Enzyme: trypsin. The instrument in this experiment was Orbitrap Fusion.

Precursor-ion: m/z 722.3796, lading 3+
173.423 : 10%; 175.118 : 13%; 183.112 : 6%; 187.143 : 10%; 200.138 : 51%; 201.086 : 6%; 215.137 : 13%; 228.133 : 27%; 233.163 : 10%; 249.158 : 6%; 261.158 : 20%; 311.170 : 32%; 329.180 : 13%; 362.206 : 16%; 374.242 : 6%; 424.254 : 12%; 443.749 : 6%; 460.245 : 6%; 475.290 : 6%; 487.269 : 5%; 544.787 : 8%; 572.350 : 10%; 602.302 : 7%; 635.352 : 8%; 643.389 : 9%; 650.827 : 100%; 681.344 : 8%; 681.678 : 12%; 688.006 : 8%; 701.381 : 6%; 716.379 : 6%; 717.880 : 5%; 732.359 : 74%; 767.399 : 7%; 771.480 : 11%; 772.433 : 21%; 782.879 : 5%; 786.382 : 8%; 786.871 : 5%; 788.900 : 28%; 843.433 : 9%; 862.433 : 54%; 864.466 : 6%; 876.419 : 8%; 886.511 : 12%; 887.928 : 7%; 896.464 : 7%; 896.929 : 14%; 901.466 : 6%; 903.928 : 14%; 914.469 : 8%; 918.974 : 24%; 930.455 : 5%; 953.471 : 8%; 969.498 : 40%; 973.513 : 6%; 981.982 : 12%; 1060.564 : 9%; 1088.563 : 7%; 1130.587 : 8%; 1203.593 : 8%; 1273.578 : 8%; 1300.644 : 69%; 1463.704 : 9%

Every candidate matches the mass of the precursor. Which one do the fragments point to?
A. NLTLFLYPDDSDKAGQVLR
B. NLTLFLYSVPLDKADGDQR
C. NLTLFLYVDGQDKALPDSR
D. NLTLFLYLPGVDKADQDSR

A fits best. Series b and y, matched ions: 20 for A, 11 for B, 12 for C and 11 for D.

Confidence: 99%
Ions assigned: 175.12 is y1, 187.14 is int LT-CO, 200.14 is a2, 215.14 is int LT, 228.13 is b2, 233.16 is int LF-CO, 261.16 is int LF, 311.17 is b3-H2O, 329.18 is b3, 362.21 is int TLF, 374.24 is int LFL, 424.25 is b4-H2O, 475.29 is int LTLF, 487.27 is y9(2+), 544.79 is y10(2+), 572.35 is y5, 602.30 is y11(2+), 643.39 is y6, 650.83 is y12(2+), 716.38 is precursor-H2O(3+), 732.36 is y13(2+), 771.48 is y7, 788.90 is y14(2+), 862.43 is y15(2+), 886.51 is y8, 918.97 is y16(2+), 930.46 is b17-H2O(2+), 969.50 is y17(2+), 1088.56 is y10, 1203.59 is y11, 1300.64 is y12, 1463.70 is y13